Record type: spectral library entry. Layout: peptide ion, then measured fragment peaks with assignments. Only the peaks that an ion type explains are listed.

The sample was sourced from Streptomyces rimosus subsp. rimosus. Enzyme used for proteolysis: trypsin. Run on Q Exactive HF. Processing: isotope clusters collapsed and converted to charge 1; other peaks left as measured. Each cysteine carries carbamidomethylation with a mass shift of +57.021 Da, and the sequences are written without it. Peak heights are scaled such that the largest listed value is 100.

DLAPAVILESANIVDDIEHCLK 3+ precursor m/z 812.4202
169.10 59 int AP
185.17 7 int VI-CO
201.12 100 a2
213.16 7 int VI
227.18 6 int IL
229.12 72 b2
240.14 9 int APA
268.17 63 int PAV
273.12 6 int SAN
300.16 13 b3
339.20 8 int APAV
381.25 28 int PAVI
420.23 15 y3
494.34 12 int PAVIL
557.29 26 y4
623.38 11 int PAVILE
686.33 18 y5
799.41 24 y6
914.44 22 y7
1029.47 57 y8
1128.54 77 y9
1241.62 21 y10
1355.66 30 y11
1426.70 22 y12
1496.70 7 y13-NH3
1513.73 50 y13
1624.76 6 y14-H2O
1642.78 37 y14
1755.86 47 y15
1868.95 28 y16
1968.02 11 y17
2136.10 14 y19
ID confidence: very strong, 98%

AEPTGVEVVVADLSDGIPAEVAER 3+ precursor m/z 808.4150
169.10 4 int PA
173.09 4 a2
175.12 7 y1
201.09 5 b2
201.12 3 int LS
229.12 3 int VE
286.14 4 int GVE
298.14 4 b3
375.20 3 y3
474.27 5 y4
484.24 5 int PTGVE
555.28 5 b6
583.31 8 int PTGVEV
603.31 5 y5
674.35 7 y6
754.38 4 y7-NH3
771.40 100 y7
783.39 6 b8
882.46 7 b9
884.48 4 y8
941.51 12 y9
1056.53 8 y10
1143.57 10 y11
1167.59 4 b12
ID confidence: very strong, 99%

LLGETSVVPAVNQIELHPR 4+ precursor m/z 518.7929
175.12 100 y1
199.18 28 a2
227.18 13 b2
268.17 13 int VPA
272.17 39 y2
409.23 21 y3
522.32 16 y4
651.36 36 y5
821.45 35 y15-H2O^2
1006.54 21 y8
1273.70 48 y11
ID confidence: very strong, 99%

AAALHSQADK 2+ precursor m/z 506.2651
84.08 55 imm(K-NH3)
86.10 27 imm(L/I)
110.07 79 imm(H)
115.09 48 a2
129.10 56 y1-H2O
130.09 27 y1-NH3
143.08 100 b2
147.11 45 y1
214.12 78 b3
333.18 13 y3
343.17 48 y6^2
399.71 22 y7^2
433.21 11 b9^2
435.23 19 y8^2
461.23 10 y4
548.27 38 y5
685.32 51 y6
798.41 22 y7
869.44 11 y8
ID confidence: very strong, 99%